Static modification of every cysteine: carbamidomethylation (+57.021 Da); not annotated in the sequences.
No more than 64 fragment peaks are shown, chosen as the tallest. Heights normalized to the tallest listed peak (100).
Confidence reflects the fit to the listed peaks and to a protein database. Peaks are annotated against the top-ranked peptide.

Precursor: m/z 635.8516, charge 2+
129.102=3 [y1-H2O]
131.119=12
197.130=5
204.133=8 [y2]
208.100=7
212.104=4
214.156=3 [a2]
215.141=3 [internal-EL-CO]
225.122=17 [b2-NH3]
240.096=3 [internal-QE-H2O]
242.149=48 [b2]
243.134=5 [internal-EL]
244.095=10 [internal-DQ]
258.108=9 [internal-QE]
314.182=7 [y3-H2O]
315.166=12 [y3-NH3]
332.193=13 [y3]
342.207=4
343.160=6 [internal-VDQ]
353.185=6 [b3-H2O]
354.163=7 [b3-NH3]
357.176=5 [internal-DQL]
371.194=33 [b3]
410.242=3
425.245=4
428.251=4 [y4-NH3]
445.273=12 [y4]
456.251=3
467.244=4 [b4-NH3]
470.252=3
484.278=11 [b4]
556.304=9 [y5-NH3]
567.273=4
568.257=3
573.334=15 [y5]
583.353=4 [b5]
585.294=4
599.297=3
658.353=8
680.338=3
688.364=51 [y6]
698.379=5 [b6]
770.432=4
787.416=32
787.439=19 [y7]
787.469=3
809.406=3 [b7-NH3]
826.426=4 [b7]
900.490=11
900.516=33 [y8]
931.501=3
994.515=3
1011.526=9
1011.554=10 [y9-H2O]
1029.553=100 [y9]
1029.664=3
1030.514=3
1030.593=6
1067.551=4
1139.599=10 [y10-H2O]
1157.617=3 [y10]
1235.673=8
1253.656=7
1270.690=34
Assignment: LQELVDQLQGK 0.99
Molecular formula: C55H95N15O19
Monoisotopic mass: 1269.6929 Da
Mass error: -3.3 ppm
Matched intensity: 71%
Bond coverage: 9 of 10
Precursor neutral mass: 1269.689 Da
Order not fixed by the main ion series: G10-K11

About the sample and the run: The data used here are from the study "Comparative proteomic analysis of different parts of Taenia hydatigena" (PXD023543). Source organism: Taenia hydatigena. The protease used was trypsin. Spectra were acquired on TripleTOF 5600.